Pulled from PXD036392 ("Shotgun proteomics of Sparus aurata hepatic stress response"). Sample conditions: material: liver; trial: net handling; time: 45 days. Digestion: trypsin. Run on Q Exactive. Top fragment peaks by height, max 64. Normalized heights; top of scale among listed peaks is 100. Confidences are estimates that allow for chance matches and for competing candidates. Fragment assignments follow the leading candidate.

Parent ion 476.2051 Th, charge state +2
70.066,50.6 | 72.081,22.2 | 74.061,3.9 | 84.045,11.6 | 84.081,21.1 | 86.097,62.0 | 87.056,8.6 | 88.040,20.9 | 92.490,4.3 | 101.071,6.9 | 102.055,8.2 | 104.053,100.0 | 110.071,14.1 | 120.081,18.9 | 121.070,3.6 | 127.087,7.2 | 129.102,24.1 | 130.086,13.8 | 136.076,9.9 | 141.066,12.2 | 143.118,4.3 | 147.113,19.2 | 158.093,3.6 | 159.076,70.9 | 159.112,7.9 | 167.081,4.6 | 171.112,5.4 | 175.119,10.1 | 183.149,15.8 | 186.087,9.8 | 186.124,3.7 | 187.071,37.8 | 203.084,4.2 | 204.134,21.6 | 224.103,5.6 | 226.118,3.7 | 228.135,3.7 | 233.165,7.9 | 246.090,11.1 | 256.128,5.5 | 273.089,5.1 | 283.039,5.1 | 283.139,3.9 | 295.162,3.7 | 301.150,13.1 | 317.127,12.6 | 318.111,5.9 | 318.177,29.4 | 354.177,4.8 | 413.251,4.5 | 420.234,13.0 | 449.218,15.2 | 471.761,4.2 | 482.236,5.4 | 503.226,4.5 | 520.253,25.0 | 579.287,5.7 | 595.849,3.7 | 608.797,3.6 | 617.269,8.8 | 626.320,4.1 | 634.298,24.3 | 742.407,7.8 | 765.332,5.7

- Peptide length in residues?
  Number of residues: 9.

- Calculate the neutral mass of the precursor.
  M = (m/z − 1.00728) × 2 = 950.396 Da.

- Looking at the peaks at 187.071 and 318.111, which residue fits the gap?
  Gap: 131.040 | Match: methionine (M) | Residue mass: 131.040

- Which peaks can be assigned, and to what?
  147.11 y(1) +K; 204.13 y(2) +G; 318.18 y(3) +N; 449.22 y(4) +M; 520.25 y(5) +A; 634.30 y(6) +N; 765.33 y(7) +M; 187.07 b(2) +DA; 318.11 b(3) +M; 129.10 y(1)-H2O; 130.09 y(1)-NH3; 186.12 y(2)-H2O; 301.15 y(3)-NH3; 503.23 y(5)-NH3; 617.27 y(6)-NH3; 88.04 a(1); 159.08 a(2); 158.09 int NA-CO; 186.09 int NA; 203.08 int AM; 246.09 int MN; 317.13 int AMN; 84.08 imm K-NH3; 87.06 imm N; 104.05 imm M

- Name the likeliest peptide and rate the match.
  * DAMNAMNGK (prob. 0.99)

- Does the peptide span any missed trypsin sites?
  None.

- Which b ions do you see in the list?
  b2 and b3.

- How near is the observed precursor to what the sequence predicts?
  The m/z calculates to 476.2048, so the error is +0.7 ppm.

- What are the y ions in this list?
  y1, y2, y3, y4, y5, y6 and y7.